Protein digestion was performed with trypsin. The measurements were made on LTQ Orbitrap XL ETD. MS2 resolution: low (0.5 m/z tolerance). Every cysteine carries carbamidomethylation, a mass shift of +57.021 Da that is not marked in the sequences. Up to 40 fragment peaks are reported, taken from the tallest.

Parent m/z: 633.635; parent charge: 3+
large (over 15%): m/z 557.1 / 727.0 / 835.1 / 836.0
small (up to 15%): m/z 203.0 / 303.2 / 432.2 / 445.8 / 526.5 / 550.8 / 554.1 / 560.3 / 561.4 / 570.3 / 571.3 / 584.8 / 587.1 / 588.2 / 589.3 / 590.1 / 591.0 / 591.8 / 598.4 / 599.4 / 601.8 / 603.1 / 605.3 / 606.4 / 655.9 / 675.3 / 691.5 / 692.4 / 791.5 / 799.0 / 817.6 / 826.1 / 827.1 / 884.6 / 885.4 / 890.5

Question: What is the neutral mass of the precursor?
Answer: 1897.883 Da, obtained as 3 × (m/z − 1.00728).

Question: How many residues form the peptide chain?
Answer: Length: 16 residues.

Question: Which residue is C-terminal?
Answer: R (arginine).

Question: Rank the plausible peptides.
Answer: MVSEAAKYESQDKEQR (confidence 99%)

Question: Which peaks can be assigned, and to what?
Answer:
| m/z | ion |
|---|---|
| 303.2 | y2 |
| 432.2 | y3 |
| 557.1 | y14^3 |
| 560.3 | y4 |
| 571.3 | b6-H2O |
| 590.1 | y15^3 |
| 591.8 | y9^2 |
| 655.9 | y10^2 |
| 675.3 | y5 |
| 691.5 | y11^2 |
| 727.0 | y12^2 |
| 791.5 | y13^2 |
| 799.0 | b14^2 |
| 835.1 | y14^2 |
| 884.6 | y15^2 |
| 890.5 | y7 |